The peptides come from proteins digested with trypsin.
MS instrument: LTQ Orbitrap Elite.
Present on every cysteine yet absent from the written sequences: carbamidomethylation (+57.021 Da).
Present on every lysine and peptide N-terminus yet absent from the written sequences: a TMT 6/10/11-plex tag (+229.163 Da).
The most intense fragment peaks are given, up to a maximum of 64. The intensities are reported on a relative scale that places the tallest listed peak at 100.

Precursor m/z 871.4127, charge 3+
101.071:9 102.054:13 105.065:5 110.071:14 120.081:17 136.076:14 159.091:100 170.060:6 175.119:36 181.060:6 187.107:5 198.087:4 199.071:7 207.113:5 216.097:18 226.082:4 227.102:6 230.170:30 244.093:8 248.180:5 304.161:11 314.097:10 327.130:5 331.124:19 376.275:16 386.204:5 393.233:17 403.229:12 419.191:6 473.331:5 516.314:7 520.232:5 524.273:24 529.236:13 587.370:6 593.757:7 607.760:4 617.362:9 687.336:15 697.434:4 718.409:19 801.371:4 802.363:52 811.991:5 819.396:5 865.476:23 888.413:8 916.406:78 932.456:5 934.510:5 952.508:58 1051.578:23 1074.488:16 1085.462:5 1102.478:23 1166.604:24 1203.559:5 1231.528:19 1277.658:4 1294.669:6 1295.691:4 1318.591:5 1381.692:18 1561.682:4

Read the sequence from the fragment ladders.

The uncharged mass of the precursor at m/z 871.4127 (3+) is 2611.216 Da.

y-ion ladder, read starting at the C-terminus, from H2O plus a proton (19.018):
y1 175.119: +156.101 = R
y2 304.161: +129.042 = E
y3 403.229: +99.068 = V
y4 516.314: +113.085 = L/I
y5 617.362: +101.048 = T
y6 718.409: +101.047 = T
y7 865.476: +147.067 = F
y8 952.508: +87.032 = S
y9 1051.578: +99.070 = V
y10 1166.604: +115.026 = D
y11 1294.669: +128.065 = Q
y12 1381.692: +87.023 = S
End of the y ladder to MH+: 1230.53 = a gap that this step does not resolve

The b series is read from the N-terminus and starts from a proton (1.007):
b1 393.233: +392.226 = Y with the terminal +229.16
b2 524.273: +131.040 = M
b3 687.336: +163.063 = Y
b4 802.363: +115.027 = D
b5 916.406: +114.043 = N
b6 1102.478: +186.072 = W
b7 1231.528: +129.050 = E

Peptide match YMYDNWESQDVSFTTLVER; calc. mass 2611.210 Da. These steps cannot tell L from I.

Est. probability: 99%
Assigned peaks: imm(Q) (101.071), imm(E) (102.054), imm(F) (120.081), imm(Y) (136.076), imm(W) (159.091), y1 (175.119), int(VS) (187.107), int(SQ-H2O) (198.087), int(SQ) (216.097), tag ion (230.170), int(QD) (244.093), y2 (304.161), int(SQD) (331.124), y3-NH3 (386.204), b1 (393.233), y3 (403.229), y4 (516.314), b2 (524.273), y5 (617.362), b3 (687.336), y6 (718.409), b4 (802.363), y7 (865.476), a5 (888.413), b5 (916.406), y8 (952.508), y9 (1051.578), a6 (1074.488), b6-NH3 (1085.462), b6 (1102.478), y10 (1166.604), b7 (1231.528), y11 (1294.669), y12 (1381.692)